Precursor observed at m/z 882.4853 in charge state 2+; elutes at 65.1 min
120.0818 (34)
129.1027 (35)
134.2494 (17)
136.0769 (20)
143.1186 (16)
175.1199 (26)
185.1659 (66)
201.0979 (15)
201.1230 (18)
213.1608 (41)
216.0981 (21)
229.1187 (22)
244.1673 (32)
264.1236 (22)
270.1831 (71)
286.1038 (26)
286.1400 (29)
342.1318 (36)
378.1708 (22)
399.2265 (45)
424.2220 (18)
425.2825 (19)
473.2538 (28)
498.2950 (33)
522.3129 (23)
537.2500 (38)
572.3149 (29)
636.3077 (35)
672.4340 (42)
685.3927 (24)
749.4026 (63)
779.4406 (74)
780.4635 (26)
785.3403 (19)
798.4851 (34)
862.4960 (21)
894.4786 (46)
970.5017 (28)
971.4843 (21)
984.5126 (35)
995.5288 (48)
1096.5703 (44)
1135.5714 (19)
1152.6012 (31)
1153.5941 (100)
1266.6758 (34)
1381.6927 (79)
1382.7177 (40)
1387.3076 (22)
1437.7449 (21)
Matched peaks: 175.12 (y1 +R), 522.31 (y4 +AYI), 779.44 (y7 +SAV), 894.48 (y8 +N(deam)), 995.53 (y9 +T), 1096.57 (y10 +T), 1153.59 (y11 +G), 1266.68 (y12 +L), 1381.69 (y13 +D), 213.16 (b2 +VI), 270.18 (b3 +G), 498.30 (b5 +ID), 1135.57 (y11-18), 185.17 (a2), 201.12 (int(ID-28)), 229.12 (int(ID)), 286.14 (int(GID)), 399.23 (int(IGID)), 136.08 (imm(Y))
Matches:
#1 VIGIDLGTTN(deam)SAVAYIR (99%)
Modified residues: deamidation on N10
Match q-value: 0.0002
From protein: Iron-sulfur cluster biogenesis chaperone, mitochondrial (SSQ1, Q05931)
Location: 30-46
Organism: Saccharomyces cerevisiae

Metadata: Sample origin: Saccharomyces cerevisiae. Conditions of this sample: material: mitochondria; genotype: wild type; method: Orbitrap Exploris 480, DDA positive mode. Cleavage enzyme: trypsin. Fragmentation used: HCD.